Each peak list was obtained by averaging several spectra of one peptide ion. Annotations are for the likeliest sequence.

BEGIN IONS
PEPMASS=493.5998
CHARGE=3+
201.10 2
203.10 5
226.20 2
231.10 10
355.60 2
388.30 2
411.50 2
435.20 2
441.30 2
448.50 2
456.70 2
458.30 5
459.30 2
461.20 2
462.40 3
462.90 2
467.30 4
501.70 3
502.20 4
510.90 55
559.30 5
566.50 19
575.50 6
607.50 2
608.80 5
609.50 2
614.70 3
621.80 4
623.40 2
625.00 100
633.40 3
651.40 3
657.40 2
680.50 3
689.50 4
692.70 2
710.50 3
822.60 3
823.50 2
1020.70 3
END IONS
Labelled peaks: 203.10 a2, 231.10 b2, 388.30 y3, 441.30 b4-H2O, 462.40 y8 2+, 510.90 y9 2+, 566.50 y10-H2O 2+, 575.50 y10 2+, 625.00 y11 2+, 657.40 b6, 680.50 y12-H2O 2+, 689.50 y12 2+, 822.60 y7, 823.50 y7 isotope, 1020.70 y9
Peptide candidates:
* TEVEPTISPHLQK (very high)
Modified residues: none | Monoisotopic mass: 1477.7777 Da | Order not fixed by the main ion series: I7-H10, L11-K13

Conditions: Organism of origin: Schizosaccharomyces pombe. Spectra were acquired by CID fragmentation. Expect fragment mass errors of up to 0.5 m/z.